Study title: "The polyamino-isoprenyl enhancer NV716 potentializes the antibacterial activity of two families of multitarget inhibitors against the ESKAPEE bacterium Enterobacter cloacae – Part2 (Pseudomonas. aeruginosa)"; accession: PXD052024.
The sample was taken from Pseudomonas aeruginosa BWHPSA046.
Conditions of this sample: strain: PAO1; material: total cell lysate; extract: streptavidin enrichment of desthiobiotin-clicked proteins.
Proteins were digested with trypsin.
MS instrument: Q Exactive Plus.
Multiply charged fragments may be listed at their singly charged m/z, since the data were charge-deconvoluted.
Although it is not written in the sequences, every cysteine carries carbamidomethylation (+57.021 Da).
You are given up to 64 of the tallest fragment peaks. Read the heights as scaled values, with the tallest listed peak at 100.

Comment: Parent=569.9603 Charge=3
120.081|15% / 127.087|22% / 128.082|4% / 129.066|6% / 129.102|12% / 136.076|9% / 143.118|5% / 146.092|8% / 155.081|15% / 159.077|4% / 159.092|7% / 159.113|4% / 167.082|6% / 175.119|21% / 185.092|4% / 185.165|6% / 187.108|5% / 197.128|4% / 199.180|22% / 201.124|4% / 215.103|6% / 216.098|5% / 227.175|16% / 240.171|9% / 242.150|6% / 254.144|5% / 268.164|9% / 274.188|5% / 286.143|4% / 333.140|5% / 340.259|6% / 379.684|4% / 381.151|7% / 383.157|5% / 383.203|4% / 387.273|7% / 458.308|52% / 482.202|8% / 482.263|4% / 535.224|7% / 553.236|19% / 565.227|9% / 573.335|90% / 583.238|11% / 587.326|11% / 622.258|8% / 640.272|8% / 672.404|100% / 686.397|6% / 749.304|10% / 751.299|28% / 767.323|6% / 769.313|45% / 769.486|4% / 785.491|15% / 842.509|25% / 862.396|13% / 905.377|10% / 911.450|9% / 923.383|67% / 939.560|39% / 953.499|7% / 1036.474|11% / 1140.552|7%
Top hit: DAGHTASEPGIVDALVR
Confidence in the match: near certain
Could also be: nothing close
Formula: C72H118N22O26 | Precursor error: +0.2 ppm | Cleavages seen: 13 of 16 | Measured neutral mass: 1706.859 Da | Residues the ladder does not order: D1-H4
Fragment assignments: int PG-CO = 127.087; int AG = 129.066; int PG = 155.081; a2 = 159.077; y1 = 175.119; int VD-CO = 187.108; int VD = 215.103; a3 = 216.098; int PGI = 268.164; y2 = 274.188; b4 = 381.151; y3 = 387.273; y4 = 458.308; b5 = 482.202; int PGIVD = 482.263; b6-H2O = 535.224; b6 = 553.236; y5 = 573.335; b7-H2O = 622.258; b7 = 640.272; y6 = 672.404; b8-H2O = 751.299; b8 = 769.313; y7 = 785.491; y8 = 842.509; b10-H2O = 905.377; b10 = 923.383; y9 = 939.560; b11 = 1036.474